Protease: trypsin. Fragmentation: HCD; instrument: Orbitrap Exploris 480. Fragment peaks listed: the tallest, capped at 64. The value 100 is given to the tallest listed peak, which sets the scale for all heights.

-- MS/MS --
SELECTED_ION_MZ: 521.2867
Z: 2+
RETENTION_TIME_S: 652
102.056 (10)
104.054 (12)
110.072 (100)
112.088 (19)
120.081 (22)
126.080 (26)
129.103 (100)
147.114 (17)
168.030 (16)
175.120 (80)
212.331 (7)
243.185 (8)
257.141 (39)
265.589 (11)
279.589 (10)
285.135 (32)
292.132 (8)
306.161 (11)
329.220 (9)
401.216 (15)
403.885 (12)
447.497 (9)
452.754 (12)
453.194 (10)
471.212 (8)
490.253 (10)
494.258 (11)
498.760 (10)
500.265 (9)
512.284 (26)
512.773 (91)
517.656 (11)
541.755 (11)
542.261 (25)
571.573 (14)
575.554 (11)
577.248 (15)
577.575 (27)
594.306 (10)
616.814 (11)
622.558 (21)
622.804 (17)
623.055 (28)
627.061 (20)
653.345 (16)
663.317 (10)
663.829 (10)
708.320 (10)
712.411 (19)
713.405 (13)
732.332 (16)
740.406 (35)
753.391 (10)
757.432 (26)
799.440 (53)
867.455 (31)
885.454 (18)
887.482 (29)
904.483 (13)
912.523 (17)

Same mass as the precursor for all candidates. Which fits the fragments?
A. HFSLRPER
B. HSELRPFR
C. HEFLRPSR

Option A.

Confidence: probable, 85%
Assigned peaks: [(110.07, "immonium H"), (512.77, "parent-NH3++"), (175.12, "y1"), (257.14, "a2"), (740.41, "y6-NH3"), (285.14, "b2"), (867.46, "b7"), (887.48, "y7-NH3"), (512.28, "parent-H2O++"), (757.43, "y6"), (120.08, "immonium F"), (112.09, "immonium R-NH3"), (401.22, "y3"), (452.75, "y7++"), (102.06, "immonium E")]